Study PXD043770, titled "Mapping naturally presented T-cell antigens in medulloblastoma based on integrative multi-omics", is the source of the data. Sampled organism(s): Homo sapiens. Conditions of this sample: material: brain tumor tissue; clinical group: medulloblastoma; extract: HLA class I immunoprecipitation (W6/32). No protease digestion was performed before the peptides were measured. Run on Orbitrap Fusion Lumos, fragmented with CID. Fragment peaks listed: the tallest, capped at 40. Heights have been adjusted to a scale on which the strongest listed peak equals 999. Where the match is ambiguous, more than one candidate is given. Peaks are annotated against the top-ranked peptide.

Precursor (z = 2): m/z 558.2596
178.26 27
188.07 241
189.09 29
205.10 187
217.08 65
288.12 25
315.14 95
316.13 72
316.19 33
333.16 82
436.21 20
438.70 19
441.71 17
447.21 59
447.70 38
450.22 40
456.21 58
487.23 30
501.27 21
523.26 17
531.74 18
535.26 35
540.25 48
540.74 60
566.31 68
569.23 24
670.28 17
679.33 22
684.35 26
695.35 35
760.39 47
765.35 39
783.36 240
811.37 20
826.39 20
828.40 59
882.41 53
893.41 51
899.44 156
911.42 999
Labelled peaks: y1 +W = 205.10, y2 +Q = 333.16, y5 +HTL = 684.35, y7 +GS = 828.40, y8 +A = 899.44, y8²⁺ = 450.22, b2 +SE = 217.08, b3 +A = 288.12, b6 +GSH = 569.23, b7 +T = 670.28, b8 +L = 783.36, b9 +Q = 911.42, b9²⁺ = 456.21, y2-H2O = 315.14, y2-NH3 = 316.13, y7-NH3 = 811.37, y8-NH3 = 882.41, y8-NH3²⁺ = 441.71, b8-H2O = 765.35, b9-H2O = 893.41, b9-H2O²⁺ = 447.21, b9-NH3²⁺ = 447.70, a2 = 189.09
Match: SEAGSHTLQW
Certainty: 0.99
Lower-ranked matches: -
Modified residues: none | Formula: C48H70N14O17 | Share of listed intensity explained: 76% | Cleavages seen: 7 of 9 | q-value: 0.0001 | Source protein: HLA class I histocompatibility antigen, alpha chain E (HLA-E, P13747) | Position in protein: 109-118 | Organism: Homo sapiens